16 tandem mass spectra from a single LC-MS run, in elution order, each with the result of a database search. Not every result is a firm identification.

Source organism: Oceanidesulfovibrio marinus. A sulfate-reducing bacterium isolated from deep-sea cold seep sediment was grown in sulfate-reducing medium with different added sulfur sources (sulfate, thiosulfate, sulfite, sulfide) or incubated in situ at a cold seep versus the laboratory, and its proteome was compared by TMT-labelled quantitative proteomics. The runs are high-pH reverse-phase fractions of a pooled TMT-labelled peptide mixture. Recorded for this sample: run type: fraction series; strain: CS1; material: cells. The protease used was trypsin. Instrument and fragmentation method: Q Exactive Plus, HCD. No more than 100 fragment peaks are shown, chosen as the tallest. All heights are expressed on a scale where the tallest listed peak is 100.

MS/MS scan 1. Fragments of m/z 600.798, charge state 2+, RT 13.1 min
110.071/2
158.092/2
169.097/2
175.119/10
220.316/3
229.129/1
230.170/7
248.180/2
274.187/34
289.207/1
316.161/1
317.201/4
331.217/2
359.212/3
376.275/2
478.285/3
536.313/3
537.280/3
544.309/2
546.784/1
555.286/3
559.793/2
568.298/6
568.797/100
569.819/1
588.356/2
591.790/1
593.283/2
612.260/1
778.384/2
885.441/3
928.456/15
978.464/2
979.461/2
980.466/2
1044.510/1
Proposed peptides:
  [+229.1629]-EFGM[+15.9949]GTSAR | 0.90
Modifications: a TMT 6/10/11-plex tag on the N-terminus and oxidation on M4; Calculated mass: 1199.5808 Da; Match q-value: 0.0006; Protein match: Molybdenum-pterin-binding protein (DQK91_11315, A0A6P1ZGM8); Protein's organism: Oceanidesulfovibrio marinus
Ion assignments: y1-NH3 (158.092), y1 (175.119), y2-NH3 (229.129), tag ion (230.170), y3-NH3 (316.161), a1 (331.217), b1 (359.212), a2 (478.285), p-CH4SO++ (568.797), p-H2O++ (591.790), y8-CH4SO (778.384)

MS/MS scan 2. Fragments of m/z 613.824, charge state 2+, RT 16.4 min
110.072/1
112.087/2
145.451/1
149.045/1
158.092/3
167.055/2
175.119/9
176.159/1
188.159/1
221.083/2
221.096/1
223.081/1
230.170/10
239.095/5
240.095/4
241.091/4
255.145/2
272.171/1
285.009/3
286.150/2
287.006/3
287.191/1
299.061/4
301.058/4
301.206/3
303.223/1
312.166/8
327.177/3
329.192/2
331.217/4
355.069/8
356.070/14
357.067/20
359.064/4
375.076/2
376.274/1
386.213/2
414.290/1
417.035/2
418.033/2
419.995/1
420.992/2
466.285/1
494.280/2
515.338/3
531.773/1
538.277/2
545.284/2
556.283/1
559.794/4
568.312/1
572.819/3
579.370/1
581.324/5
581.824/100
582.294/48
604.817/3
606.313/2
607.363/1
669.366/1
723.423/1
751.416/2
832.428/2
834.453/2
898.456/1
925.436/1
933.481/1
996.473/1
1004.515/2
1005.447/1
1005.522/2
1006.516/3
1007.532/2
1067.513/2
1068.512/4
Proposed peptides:
  [+229.1629]-TYIGSM[+15.9949]PGR | 0.90
Modifications: a TMT 6/10/11-plex tag on the N-terminus and oxidation on M6; Calculated mass: 1225.6328 Da; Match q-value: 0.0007; Protein match: Lon protease (lon, A0A6P1ZFG2); Protein's organism: Oceanidesulfovibrio marinus
Ion assignments: immonium R-NH3 (112.087), y1-NH3 (158.092), y1 (175.119), tag ion (230.170), a1 (303.223), y3-NH3 (312.166), y3 (329.192), b1 (331.217), a2 (466.285), b2 (494.280), y6-CH4SO (556.283), a3 (579.370), p-CH4SO++ (581.824), p-H2O++ (604.817), b3 (607.363), y7-CH4SO (669.366), a5 (723.423), b5 (751.416), y8-CH4SO (832.428), b6-CH4SO (834.453), b6 (898.456)

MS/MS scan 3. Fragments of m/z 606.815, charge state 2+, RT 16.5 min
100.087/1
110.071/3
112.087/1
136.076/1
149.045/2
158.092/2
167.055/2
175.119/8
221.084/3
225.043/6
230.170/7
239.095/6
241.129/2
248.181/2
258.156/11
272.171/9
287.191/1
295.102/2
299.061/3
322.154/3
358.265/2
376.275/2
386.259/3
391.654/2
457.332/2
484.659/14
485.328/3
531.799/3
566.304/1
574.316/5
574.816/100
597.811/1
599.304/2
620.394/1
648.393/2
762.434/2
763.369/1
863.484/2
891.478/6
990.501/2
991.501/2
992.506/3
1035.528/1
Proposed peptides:
  [+229.1629]-GVVYNEM[+15.9949]R | 0.99
Modifications: a TMT 6/10/11-plex tag on the N-terminus and oxidation on M7; Calculated mass: 1211.6171 Da; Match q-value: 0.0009
Ion assignments: immonium R-NH3 (112.087), immonium Y (136.076), y1-NH3 (158.092), y1 (175.119), tag ion (230.170), y2-CH4SO (258.156), b1 (287.191), y2 (322.154), a2 (358.265), b2 (386.259), a3 (457.332), b3 (485.328), p-CH4SO++ (574.816), p-H2O++ (597.811), a4 (620.394), b4 (648.393), b5 (762.434), y6-CH4SO (763.369), a6 (863.484), b6 (891.478)

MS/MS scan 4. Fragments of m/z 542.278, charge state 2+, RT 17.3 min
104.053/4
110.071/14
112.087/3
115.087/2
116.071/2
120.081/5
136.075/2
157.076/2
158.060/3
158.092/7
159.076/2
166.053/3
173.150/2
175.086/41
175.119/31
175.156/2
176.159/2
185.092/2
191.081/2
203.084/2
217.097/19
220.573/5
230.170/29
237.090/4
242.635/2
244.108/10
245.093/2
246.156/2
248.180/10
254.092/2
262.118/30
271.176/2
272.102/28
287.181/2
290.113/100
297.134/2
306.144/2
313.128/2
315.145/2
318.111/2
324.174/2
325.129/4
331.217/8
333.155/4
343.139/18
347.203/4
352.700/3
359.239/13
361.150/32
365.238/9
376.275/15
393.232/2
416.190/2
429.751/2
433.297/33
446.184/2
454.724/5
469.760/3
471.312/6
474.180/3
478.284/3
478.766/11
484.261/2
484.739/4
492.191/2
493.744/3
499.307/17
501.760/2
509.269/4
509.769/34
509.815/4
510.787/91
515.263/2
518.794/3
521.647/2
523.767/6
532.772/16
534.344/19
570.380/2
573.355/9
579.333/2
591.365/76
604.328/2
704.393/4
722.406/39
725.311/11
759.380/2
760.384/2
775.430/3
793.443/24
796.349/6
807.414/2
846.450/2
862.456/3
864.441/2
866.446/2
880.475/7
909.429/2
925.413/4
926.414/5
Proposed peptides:
  [+229.1629]-YGC[+57.0215]DALR | 0.90
Modifications: a TMT 6/10/11-plex tag on the N-terminus and carbamidomethylation on C3; Calculated mass: 1082.5382 Da; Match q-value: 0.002; Protein match: Valine--tRNA ligase (valS, A0ABX6NJ08); Protein's organism: Oceanidesulfovibrio marinus
Ion assignments: immonium R-NH3 (112.087), immonium Y (136.075), y1-NH3 (158.092), y1 (175.119), tag ion (230.170), y2-NH3 (271.176), y3 (359.239), a1 (365.238), b1 (393.232), b4 (725.311), b5 (796.349), b6 (909.429)

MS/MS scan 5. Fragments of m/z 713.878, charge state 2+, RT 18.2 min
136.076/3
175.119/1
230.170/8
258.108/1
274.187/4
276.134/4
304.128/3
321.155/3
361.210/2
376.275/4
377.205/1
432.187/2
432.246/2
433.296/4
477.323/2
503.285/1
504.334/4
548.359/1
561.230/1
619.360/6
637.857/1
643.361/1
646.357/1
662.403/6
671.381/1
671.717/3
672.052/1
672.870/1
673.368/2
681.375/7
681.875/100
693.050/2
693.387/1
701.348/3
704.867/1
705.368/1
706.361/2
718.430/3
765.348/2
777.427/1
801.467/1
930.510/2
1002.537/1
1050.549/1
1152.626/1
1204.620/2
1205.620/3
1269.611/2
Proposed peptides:
  [+229.1629]-MAAM[+15.9949]DNATK[+229.1629] | 0.85
  something else | 0.15
Modifications: a TMT 6/10/11-plex tag on the N-terminus, oxidation on M4 and a TMT 6/10/11-plex tag on K9; Calculated mass: 1425.7362 Da; Protein match: ATP synthase gamma chain (atpG, A0A6P1ZK43); Protein's organism: Oceanidesulfovibrio marinus
Ion assignments: tag ion (230.170), b1 (361.210), y1 (376.275), b2 (432.246), y2 (477.323), b3 (503.285), y3 (548.359), y4 (662.403), p-CH4SO++ (681.875), b5-CH4SO (701.348), p-H2O++ (704.867), p-H2O++ 13C (705.368), b5 (765.348), y5 (777.427), y8-CH4SO (1002.537)

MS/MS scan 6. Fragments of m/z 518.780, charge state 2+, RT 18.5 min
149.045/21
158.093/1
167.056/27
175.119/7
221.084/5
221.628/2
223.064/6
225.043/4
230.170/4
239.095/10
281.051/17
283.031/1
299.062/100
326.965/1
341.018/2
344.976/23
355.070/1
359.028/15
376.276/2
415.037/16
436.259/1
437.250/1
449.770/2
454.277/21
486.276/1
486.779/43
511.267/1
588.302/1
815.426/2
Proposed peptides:
  [+229.1629]-SMM[+15.9949]GPLR | 0.35
  [+229.1629]-SM[+15.9949]MGPLR | 0.20
  something else | 0.45
Ion assignments (top candidate): y1-NH3 (158.093), y1 (175.119), tag ion (230.170), p-CH4SO++ (486.779), b4-CH4SO (588.302)

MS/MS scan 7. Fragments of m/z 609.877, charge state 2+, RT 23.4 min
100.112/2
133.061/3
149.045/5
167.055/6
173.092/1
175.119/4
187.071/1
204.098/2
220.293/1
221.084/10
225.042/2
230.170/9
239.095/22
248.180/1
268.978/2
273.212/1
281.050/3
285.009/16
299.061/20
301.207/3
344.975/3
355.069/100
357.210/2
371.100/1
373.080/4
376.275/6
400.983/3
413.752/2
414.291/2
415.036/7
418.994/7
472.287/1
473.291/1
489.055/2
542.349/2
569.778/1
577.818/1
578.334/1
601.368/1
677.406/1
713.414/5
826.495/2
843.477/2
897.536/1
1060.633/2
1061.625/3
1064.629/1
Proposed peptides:
  [+229.1629]-ALQVSDK[+229.1629] | 0.90
Modifications: a TMT 6/10/11-plex tag on the N-terminus and a TMT 6/10/11-plex tag on K7; Calculated mass: 1217.7385 Da; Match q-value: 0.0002; Protein match: Peroxiredoxin (DQK91_00535, A0A6P1ZPG7); Protein's organism: Oceanidesulfovibrio marinus
Ion assignments: tag ion (230.170), a1 (273.212), b1 (301.207), y1 (376.275), b2 (414.291), y2-H2O (473.291), b3 (542.349), y3 (578.334), p-NH3++ (601.368), y4 (677.406), b6 (843.477)

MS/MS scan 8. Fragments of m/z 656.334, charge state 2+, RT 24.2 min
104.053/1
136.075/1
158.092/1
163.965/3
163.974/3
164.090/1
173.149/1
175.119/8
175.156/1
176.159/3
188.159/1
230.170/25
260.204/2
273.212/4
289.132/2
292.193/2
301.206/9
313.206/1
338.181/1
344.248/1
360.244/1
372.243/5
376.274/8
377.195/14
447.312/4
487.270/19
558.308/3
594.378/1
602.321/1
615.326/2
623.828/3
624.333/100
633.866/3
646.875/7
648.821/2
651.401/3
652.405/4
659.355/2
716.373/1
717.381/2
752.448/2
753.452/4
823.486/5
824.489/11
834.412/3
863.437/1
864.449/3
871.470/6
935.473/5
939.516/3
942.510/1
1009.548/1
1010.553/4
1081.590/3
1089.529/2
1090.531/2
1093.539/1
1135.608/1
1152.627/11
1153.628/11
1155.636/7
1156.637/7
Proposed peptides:
  [+229.1629]-ASGM[+15.9949]EITAMR | 0.90
Modifications: a TMT 6/10/11-plex tag on the N-terminus and oxidation on M4; Calculated mass: 1310.6525 Da; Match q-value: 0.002; Protein match: Leucine-binding protein domain-containing protein (DQK91_20595, A0A6P1ZBK3); Protein's organism: Oceanidesulfovibrio marinus
Ion assignments: immonium M (104.053), y1-NH3 (158.092), y1 (175.119), tag ion (230.170), a1 (273.212), y2-NH3 (289.132), b1 (301.206), a2 (360.244), y3 (377.195), p-CH4SO++ (624.333), b6 (834.412), b7-CH4SO (871.470), b7 (935.473), b8-CH4SO (942.510)
Likely interfering peptide: [+229.1629]-AADATGFAK[+229.1629] [z=2] - b2 (372.243), y1 (376.274), y2 (447.312), b3 (487.270), b4 (558.308), y3 (594.378), y4 (651.401), b5 (659.355), b6 (716.373), y5 (752.448), y6 (823.486), b7 (863.437), y8 (1009.548)

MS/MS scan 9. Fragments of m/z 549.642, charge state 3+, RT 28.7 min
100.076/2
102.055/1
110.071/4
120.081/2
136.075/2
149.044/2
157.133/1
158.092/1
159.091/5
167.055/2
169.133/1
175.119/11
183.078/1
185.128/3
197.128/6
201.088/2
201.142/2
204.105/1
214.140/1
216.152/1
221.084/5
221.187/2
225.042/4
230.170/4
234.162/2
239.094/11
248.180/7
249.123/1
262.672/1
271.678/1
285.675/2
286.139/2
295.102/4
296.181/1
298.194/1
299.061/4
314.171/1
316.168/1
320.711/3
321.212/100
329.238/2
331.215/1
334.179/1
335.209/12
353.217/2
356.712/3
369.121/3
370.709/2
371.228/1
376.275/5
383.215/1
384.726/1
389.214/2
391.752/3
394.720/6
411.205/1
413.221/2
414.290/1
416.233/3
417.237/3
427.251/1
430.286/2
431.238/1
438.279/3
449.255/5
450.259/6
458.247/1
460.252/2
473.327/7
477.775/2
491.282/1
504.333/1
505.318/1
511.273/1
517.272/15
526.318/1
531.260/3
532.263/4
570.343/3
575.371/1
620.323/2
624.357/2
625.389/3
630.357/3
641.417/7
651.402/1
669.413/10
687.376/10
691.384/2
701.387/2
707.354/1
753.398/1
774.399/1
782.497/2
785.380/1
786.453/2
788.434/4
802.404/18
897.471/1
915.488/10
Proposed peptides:
  [+229.1629]-VTM[+15.9949]GVLNGIGAVDR | 0.90
Modifications: a TMT 6/10/11-plex tag on the N-terminus and oxidation on M3; Calculated mass: 1645.9024 Da; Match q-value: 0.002; Protein match: DNA-binding protein (DQK91_06515, A0A6P1ZJR2); Protein's organism: Oceanidesulfovibrio marinus
Ion assignments: y1-NH3 (158.092), y1 (175.119), tag ion (230.170), b1 (329.238), y3 (389.214), b2 (430.286), y4 (460.252), y5 (517.272), b4-CH4SO (570.343), y6 (630.357), b5-CH4SO (669.413), y7 (687.376), b6-CH4SO (782.497), y9-NH3 (897.471)

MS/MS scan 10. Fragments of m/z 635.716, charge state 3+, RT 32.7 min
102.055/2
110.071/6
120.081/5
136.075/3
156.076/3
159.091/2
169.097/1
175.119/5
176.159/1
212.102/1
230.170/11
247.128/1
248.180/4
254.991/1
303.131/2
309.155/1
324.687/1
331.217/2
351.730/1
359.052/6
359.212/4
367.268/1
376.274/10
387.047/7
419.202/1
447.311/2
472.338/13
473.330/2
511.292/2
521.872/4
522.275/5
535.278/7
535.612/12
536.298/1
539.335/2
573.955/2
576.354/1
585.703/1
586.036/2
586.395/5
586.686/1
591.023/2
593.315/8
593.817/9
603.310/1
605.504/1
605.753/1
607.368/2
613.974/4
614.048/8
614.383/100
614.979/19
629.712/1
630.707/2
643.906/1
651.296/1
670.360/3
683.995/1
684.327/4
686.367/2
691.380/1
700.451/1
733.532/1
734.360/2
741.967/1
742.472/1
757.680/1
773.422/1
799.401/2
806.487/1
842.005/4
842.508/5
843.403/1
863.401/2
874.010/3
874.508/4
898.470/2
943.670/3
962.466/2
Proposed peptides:
  [+229.1629]-EM[+15.9949]LDEVPIK[+229.1629]K[+229.1629] | 0.90
Modifications: a TMT 6/10/11-plex tag on the N-terminus, oxidation on M2, a TMT 6/10/11-plex tag on K9 and a TMT 6/10/11-plex tag on K10; Calculated mass: 1904.1261 Da; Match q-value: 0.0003; Protein match: DNA-directed RNA polymerase subunit beta (rpoB, A0ABX6NLD5); Protein's organism: Oceanidesulfovibrio marinus
Ion assignments: immonium E (102.055), tag ion (230.170), a1 (331.217), b1 (359.212), y2++ (367.268), y1 (376.274), y4++ (472.338), y5++ (521.872), y6++ (586.395), p-CH4SO+++ (614.383), p-H2O+++ (629.712), y7++ (643.906), b4-CH4SO (670.360), y8++ (700.451), y2 (733.532), b4 (734.360), b5-CH4SO (799.401), b5 (863.401), b6-CH4SO (898.470), y4 (943.670), b6 (962.466)

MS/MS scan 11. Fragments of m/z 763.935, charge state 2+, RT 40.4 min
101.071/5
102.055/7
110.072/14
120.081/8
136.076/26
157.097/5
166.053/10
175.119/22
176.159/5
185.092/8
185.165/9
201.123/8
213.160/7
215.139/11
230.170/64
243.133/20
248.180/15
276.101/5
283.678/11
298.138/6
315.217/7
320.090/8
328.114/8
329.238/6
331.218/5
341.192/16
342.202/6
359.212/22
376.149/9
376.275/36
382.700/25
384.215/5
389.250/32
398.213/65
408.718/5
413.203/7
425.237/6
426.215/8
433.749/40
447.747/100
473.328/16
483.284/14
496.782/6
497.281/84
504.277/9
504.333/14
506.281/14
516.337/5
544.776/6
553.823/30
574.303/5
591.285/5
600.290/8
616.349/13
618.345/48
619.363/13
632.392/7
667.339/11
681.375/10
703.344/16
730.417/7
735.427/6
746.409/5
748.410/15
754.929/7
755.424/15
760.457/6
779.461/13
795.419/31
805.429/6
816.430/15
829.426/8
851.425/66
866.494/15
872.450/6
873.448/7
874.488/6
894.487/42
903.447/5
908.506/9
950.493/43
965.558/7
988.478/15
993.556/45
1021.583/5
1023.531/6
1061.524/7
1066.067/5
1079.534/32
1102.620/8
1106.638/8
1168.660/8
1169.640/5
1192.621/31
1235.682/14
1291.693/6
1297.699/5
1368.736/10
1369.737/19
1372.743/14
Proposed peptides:
  [+229.1629]-EFLEFQQK[+229.1629] | 0.90
Modifications: a TMT 6/10/11-plex tag on the N-terminus and a TMT 6/10/11-plex tag on K8; Calculated mass: 1525.8546 Da; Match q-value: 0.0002
Ion assignments: immonium Q (101.071), immonium E (102.055), immonium F (120.081), tag ion (230.170), a1 (331.218), b1 (359.212), y1 (376.275), y2 (504.333), b2 (506.281), b3 (619.363), y3 (632.392), b4 (748.410), p-H2O++ (754.929), p-NH3++ (755.424), y4 (779.461), y5 (908.506), y6 (1021.583), b6 (1023.531), y7 (1168.660)

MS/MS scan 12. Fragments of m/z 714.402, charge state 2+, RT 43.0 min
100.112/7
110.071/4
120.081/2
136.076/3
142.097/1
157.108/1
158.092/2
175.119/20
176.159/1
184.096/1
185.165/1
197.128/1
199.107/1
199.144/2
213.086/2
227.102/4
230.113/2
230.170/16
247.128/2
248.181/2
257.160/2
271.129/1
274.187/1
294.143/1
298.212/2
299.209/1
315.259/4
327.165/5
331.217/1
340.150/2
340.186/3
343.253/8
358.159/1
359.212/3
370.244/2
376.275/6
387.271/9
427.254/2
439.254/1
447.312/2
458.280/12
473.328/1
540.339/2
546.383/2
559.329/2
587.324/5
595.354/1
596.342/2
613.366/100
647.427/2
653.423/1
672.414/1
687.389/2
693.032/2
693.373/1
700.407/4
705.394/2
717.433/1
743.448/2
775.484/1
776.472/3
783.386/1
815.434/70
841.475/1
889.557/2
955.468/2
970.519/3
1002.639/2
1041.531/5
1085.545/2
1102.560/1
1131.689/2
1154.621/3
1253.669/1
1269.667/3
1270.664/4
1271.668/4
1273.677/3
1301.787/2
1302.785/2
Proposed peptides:
  [+229.1629]-LDELDPELVR | 0.99
Modifications: a TMT 6/10/11-plex tag on the N-terminus; Calculated mass: 1426.7870 Da; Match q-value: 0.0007
Ion assignments: y1-H2O (157.108), y1-NH3 (158.092), y1 (175.119), internal PE-CO (199.107), internal DP (213.086), internal PE (227.102), tag ion (230.170), y2-NH3 (257.160), y2 (274.187), a1 (315.259), internal DEL-H2O (340.150), internal PEL (340.186), b1 (343.253), internal DEL (358.159), y3-NH3 (370.244), y3 (387.271), internal PELV (439.254), b2 (458.280), a3 (559.329), b3 (587.324), y5-H2O (595.354), y5-NH3 (596.342), y5 (613.366), a4 (672.414), b4 (700.407), p-H2O++ (705.394), b5 (815.434), y7 (841.475), y8 (970.519), b7 (1041.531), y9 (1085.545), b8 (1154.621), b9 (1253.669)

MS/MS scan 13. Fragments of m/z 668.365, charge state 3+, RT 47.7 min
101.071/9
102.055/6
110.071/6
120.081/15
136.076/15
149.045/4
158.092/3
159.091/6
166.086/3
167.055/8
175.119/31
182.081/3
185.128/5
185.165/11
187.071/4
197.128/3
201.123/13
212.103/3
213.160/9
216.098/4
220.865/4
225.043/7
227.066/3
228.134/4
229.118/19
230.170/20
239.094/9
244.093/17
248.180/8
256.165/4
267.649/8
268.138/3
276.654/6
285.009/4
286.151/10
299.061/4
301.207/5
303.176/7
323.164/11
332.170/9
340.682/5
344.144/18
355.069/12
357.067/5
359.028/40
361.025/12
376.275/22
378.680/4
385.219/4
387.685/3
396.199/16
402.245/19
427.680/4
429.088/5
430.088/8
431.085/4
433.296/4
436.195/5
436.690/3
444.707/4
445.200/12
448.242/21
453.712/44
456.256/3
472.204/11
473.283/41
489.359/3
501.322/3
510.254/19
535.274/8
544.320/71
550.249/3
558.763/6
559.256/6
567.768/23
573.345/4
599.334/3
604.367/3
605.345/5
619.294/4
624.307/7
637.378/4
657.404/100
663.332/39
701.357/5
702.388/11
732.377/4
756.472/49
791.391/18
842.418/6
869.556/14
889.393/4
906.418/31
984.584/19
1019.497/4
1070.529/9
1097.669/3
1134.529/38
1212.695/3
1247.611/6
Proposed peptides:
  [+229.1629]-AM[+15.9949]SQQDLDLVIAAVQR | 0.99
Modifications: a TMT 6/10/11-plex tag on the N-terminus and oxidation on M2; Calculated mass: 2002.0720 Da; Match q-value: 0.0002
Ion assignments: immonium Q (101.071), y1-NH3 (158.092), y1 (175.119), internal IA (185.128), internal LV-CO (185.165), internal DL-CO (201.123), internal LV (213.160), internal SQ (216.098), internal VQ (228.134), internal DL (229.118), tag ion (230.170), internal QD (244.093), internal IAA (256.165), y2-NH3 (286.151), b1 (301.207), y2 (303.176), internal DLD (344.144), y3-NH3 (385.219), y3 (402.245), b2 (448.242), y4-NH3 (456.256), internal QDLD (472.204), y4 (473.283), b3 (535.274), y5 (544.320), b4-CH4SO (599.334), y6 (657.404), b4 (663.332), y7 (756.472), b5 (791.391), b6-CH4SO (842.418), y8 (869.556), b6-NH3 (889.393), b6 (906.418), y9 (984.584), b7 (1019.497), b8-CH4SO (1070.529), y10 (1097.669), b8 (1134.529), y11 (1212.695), b9 (1247.611)

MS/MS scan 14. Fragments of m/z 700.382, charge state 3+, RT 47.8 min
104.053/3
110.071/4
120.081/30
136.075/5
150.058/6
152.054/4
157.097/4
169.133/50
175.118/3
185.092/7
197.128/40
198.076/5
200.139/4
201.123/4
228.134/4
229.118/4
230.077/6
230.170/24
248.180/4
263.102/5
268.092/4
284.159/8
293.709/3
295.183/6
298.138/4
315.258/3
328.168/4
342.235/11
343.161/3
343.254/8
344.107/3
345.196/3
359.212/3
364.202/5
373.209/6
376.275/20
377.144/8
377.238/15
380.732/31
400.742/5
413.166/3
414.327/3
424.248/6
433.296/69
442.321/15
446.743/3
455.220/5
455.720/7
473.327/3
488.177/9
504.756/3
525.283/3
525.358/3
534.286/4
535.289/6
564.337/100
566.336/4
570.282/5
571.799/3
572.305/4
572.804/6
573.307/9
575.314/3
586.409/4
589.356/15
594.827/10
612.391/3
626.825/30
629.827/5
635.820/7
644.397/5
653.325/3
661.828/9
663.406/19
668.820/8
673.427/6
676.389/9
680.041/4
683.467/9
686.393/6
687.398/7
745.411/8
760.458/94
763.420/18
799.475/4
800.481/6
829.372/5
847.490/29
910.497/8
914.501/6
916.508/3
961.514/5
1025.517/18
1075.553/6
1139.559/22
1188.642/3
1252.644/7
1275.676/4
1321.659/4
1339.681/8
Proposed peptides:
  [+229.1629]-IVM[+15.9949]SSFDNLSPVMGK[+229.1629] | 0.99
Modifications: a TMT 6/10/11-plex tag on the N-terminus, oxidation on M3 and a TMT 6/10/11-plex tag on K15; Calculated mass: 2098.1208 Da; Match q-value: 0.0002; Protein match: Uncharacterized protein (E8L03_10545, A0ABX6NGD6); Protein's organism: Oceanidesulfovibrio marinus
Ion assignments: immonium M (104.053), immonium F (120.081), internal SP-CO (157.097), internal PV-CO (169.133), internal SP (185.092), internal PV (197.128), internal NL-CO (200.139), internal LS (201.123), internal NL (228.134), internal DN (230.077), tag ion (230.170), internal FD (263.102), internal SPV (284.159), a1 (315.258), internal PVM (328.168), internal DNL (343.161), b1 (343.254), y1 (376.275), internal FDN (377.144), y5++ (380.732), a2 (414.327), y6++ (424.248), y2 (433.296), b2 (442.321), b3-CH4SO (525.358), y3 (564.337), b3 (589.356), b4-CH4SO (612.391), y4 (663.406), b4 (676.389), b5-H2O (745.411), y5 (760.458), b5 (763.420), y6 (847.490), b6 (910.497), b7-CH4SO (961.514), b7 (1025.517), b8-CH4SO (1075.553), b8 (1139.559), b9-CH4SO (1188.642), b9 (1252.644), b10-CH4SO (1275.676), b10-H2O (1321.659), b10 (1339.681)

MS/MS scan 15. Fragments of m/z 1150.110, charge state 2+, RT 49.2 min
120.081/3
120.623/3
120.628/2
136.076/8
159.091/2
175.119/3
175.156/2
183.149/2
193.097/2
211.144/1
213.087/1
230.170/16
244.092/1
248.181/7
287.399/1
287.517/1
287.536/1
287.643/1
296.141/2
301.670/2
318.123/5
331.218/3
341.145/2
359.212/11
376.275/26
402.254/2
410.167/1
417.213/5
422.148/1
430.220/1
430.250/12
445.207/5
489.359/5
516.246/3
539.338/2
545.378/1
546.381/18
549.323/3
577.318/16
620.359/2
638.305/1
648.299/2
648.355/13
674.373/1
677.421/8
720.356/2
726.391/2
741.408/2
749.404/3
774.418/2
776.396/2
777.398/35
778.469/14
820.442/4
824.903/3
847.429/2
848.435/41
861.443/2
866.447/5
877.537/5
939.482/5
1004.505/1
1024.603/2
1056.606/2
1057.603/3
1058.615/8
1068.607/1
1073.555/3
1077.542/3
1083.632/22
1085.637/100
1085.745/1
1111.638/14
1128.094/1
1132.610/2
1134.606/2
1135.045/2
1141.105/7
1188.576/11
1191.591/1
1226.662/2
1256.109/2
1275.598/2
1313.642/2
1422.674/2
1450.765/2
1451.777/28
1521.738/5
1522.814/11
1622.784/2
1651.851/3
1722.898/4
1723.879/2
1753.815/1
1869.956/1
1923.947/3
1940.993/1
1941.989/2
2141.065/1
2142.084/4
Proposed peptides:
  [+229.1629]-EAFAEAPQDSFVTMGIK[+229.1629] | 0.99
Modifications: a TMT 6/10/11-plex tag on the N-terminus and a TMT 6/10/11-plex tag on K17; Calculated mass: 2298.1972 Da; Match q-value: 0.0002; Protein match: DUF4198 domain-containing protein (DQK91_18590, A0A6P1ZCS2); Protein's organism: Oceanidesulfovibrio marinus
Ion assignments: immonium F (120.081), tag ion (230.170), internal QD (244.092), a1 (331.218), internal PQD (341.145), b1 (359.212), y1 (376.275), a2 (402.254), b2 (430.250), y2 (489.359), y3 (546.381), a3 (549.323), b3 (577.318), a4 (620.359), b4 (648.355), y4 (677.421), y11++ (726.391), a5 (749.404), b5 (777.398), y5 (778.469), a6 (820.442), b6 (848.435), y6 (877.537), y7 (1024.603), b8 (1073.555), y8 (1111.638), p-H2O++ (1141.105), b9 (1188.576), y9 (1226.662), b10 (1275.598), b11 (1422.674), y11 (1451.777), b12 (1521.738), y12 (1522.814), b13 (1622.784), y13 (1651.851), y14 (1722.898), b14 (1753.815), y15 (1869.956), b16 (1923.947), y16 (1940.993), y16 13C (1941.989)

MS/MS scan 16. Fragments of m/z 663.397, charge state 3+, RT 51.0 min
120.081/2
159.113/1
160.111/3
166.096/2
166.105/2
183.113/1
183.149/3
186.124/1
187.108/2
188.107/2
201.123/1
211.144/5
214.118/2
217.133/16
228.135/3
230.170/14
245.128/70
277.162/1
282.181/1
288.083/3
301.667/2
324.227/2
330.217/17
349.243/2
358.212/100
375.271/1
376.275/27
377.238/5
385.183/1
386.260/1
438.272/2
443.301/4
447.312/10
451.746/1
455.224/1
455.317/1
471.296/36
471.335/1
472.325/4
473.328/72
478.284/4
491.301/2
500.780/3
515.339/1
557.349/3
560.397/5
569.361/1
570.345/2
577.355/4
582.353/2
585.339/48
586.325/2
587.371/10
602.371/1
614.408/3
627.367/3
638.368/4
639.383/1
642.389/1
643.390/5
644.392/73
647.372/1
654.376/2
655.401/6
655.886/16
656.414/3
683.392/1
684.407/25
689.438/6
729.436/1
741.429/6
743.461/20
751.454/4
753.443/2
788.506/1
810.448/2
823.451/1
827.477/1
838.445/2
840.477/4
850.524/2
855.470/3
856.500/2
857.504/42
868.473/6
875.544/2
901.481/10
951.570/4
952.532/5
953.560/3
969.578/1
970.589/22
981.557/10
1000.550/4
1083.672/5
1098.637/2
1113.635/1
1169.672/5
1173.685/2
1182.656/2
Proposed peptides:
  [+229.1629]-ITAVDGDVLSVELAK[+229.1629] | 0.90
Modifications: a TMT 6/10/11-plex tag on the N-terminus and a TMT 6/10/11-plex tag on K15; Calculated mass: 1987.1607 Da; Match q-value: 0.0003; Protein match: Sec translocon accessory complex subunit YajC (yajC, A0A6P1ZHS1); Protein's organism: Oceanidesulfovibrio marinus
Ion assignments: tag ion (230.170), y1 (376.275), y6++ (438.272), y2 (447.312), b3 (515.339), y3 (560.397), b4 (614.408), y4 (689.438), b5 (729.436), y5 (788.506), y6 (875.544), b7 (901.481), b8 (1000.550), b9 (1113.635), b10-H2O (1182.656)